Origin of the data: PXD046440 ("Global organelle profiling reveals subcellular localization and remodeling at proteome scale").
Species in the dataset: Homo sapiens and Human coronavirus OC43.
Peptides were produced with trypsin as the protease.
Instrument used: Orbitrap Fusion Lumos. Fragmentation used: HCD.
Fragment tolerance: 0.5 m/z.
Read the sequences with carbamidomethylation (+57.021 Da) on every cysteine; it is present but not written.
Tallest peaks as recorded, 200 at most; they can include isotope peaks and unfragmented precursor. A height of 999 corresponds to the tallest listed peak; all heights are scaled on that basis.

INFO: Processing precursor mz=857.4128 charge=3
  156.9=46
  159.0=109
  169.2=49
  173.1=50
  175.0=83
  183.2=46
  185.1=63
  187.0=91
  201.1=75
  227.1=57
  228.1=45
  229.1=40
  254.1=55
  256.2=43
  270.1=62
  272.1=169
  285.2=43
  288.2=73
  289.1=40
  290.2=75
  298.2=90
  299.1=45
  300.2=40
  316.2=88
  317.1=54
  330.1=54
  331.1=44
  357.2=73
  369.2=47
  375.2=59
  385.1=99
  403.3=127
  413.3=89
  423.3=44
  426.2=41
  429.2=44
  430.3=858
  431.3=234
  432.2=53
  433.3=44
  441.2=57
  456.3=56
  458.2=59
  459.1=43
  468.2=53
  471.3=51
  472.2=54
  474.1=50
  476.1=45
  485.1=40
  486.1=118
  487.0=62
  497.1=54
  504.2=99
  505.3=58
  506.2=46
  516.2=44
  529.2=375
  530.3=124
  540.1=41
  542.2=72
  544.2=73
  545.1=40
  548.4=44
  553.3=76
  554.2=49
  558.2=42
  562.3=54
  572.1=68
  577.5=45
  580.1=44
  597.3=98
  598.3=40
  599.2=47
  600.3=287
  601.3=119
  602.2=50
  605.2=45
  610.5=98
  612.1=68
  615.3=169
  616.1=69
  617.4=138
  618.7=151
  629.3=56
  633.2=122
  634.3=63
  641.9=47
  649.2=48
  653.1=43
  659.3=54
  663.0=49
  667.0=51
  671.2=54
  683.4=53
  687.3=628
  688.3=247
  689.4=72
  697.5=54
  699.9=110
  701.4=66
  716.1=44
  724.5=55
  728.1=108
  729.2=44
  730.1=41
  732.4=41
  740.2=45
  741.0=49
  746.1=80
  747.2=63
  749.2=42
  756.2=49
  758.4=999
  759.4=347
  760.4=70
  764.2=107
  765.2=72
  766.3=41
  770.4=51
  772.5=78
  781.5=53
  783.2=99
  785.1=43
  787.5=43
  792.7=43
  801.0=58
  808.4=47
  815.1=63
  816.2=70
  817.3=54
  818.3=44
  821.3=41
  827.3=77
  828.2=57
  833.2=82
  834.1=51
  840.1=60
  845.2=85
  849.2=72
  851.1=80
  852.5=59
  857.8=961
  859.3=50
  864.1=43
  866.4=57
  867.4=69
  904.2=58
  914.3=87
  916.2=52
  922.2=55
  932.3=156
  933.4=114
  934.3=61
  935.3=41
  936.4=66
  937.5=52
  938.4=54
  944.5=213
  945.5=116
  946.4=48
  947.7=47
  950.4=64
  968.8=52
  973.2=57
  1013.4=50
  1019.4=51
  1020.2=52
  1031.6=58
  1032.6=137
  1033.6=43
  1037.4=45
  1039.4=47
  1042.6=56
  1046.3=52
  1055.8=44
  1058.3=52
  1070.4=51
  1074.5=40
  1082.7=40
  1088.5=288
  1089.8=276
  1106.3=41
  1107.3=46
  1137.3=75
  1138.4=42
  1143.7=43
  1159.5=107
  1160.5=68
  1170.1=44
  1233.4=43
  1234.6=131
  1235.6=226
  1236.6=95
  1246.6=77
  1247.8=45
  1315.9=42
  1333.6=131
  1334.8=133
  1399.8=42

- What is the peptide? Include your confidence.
  DSSLTEMSVSSISSAGSSVASAVPSAR
Reliability: 0.99

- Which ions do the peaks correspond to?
  758.4 (y_8+); 430.3 (y_4+); 687.3 (y_7+); 529.2 (y_5+); 759.4 (y_8+ isotope); 1088.5 (y_12+); 600.3 (y_6+); 688.3 (y_7+ isotope); 431.3 (y_4+ isotope); 944.5 (y_10+); 272.1 (b_3-H2O+); 1333.6 (y_15+); 530.3 (y_5+ isotope); 633.2 (b_6+); 601.3 (y_6+ isotope); 486.1 (b_5-H2O+); 945.5 (y_10+ isotope); 1159.5 (y_13+); 764.2 (b_7+); 385.1 (b_4-H2O+); 504.2 (b_5+); 316.2 (y_3-NH3+); 175.0 (y_1+); 833.2 (b_8-H2O+); 1246.6 (y_14+); 1160.5 (y_13+ isotope); 950.4 (b_9+); 634.3 (b_6+ isotope); 1031.6 (y_11+); 834.1 (b_8-H2O+ isotope); 1247.8 (y_14+ isotope); 1037.4 (b_10+)

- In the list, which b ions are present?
  b5, b6, b7, b9 and b10.

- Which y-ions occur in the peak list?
  y1, y4, y5, y6, y7, y8, y10, y11, y12, y13, y14 and y15.

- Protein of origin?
  Serine/threonine-protein kinase MARK1 (MARK1, Q9P0L2, Homo sapiens), residues 522 to 548.